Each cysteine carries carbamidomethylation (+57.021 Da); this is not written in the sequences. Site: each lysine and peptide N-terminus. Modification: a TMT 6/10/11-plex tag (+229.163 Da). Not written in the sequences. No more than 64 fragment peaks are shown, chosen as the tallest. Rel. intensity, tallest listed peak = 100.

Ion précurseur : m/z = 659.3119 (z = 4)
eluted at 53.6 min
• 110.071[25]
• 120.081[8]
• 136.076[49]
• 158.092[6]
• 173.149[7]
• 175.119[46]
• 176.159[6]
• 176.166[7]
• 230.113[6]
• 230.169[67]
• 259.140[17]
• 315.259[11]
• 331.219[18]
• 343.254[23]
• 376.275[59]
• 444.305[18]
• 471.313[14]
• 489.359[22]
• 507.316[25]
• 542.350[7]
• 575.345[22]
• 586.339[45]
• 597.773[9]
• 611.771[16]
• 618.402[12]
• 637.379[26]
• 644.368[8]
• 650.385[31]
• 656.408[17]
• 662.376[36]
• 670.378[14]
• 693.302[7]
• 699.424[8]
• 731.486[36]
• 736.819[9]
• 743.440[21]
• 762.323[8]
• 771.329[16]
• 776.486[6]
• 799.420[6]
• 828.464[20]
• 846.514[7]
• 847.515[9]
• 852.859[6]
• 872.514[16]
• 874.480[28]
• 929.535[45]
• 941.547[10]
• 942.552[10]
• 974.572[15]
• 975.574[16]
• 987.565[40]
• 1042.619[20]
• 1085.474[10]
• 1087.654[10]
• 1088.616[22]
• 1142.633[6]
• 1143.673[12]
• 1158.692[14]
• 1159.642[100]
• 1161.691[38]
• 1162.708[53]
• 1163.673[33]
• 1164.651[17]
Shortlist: {"GSSSFECTHYSSYLEYMK": "90%"}
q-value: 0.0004
From protein: Catechol O-methyltransferase (Comt, O88587)
Residues: 228-245
What each peak is: 376.28 = y1 | 507.32 = y2 | 670.38 = y3 | 799.42 = y4 | 1085.47 = b8 | 611.77 = b9²⁺ | 693.30 = b10²⁺ | 736.82 = b11²⁺ | 771.33 = b12-H2O²⁺ | 852.86 = b13-H2O²⁺ | 110.07 = immonium H | 120.08 = immonium F | 136.08 = immonium Y | 230.17 = cleaved tag
Probable second peptide in the scan: TLMSPLGITR (2+), giving 175.12 = y1 | 444.31 = b2 | 575.35 = b3 | 656.41 = y6 | 662.38 = b4 | 743.44 = y7 | 872.51 = b6 | 874.48 = y8 | 929.54 = b7 | 987.57 = y9 | 1042.62 = b8

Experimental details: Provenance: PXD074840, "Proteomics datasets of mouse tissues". The sample originates from Mus musculus. Experimental condition: strain: C57BL/6N; sex: male and female mixed in TMT set. Enzyme: trypsin. Instrument: Orbitrap Exploris 240 (fragmentation by HCD).